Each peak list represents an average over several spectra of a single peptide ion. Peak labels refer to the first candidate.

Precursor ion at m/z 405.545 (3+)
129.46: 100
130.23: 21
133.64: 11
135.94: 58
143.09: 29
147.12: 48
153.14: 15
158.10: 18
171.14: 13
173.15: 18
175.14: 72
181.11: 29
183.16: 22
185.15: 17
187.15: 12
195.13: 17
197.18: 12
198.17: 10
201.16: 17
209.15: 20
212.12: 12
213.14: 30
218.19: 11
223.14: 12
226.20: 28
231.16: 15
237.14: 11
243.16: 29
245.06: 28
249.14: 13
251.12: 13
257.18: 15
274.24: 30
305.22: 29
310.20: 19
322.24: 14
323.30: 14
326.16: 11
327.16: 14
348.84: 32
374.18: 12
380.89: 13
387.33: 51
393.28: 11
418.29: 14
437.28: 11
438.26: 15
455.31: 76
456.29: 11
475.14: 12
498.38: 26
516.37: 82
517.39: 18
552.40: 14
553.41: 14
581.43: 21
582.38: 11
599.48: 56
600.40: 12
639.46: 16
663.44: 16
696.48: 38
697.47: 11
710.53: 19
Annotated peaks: 158.10 y1-NH3; 175.14 y1; 226.20 b2-NH3; 243.16 b2; 257.18 y2-NH3; 274.24 y2; 322.24 b3-H2O; 380.89 y6^2+; 387.33 y3; 437.28 b4-H2O; 438.26 y7^2+ or b4-NH3; 455.31 b4; 456.29 b4 isotope; 498.38 y4-H2O; 516.37 y4; 517.39 y4 isotope; 552.40 b5; 663.44 y5
Proposed sequence: KNPDPM[Oxidation]ELVR [high, 99%]
Mods: oxidation on M6 | Chemical formula: C51H87N15O17S | Calculated monoisotopic mass: 1213.6125 Da | Residues whose order the peaks leave open: K1-N2, P3-D4

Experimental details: The sample originates from Zea mays. Fragmentation used: HCD. Fragment m/z values are accurate only to about 0.5.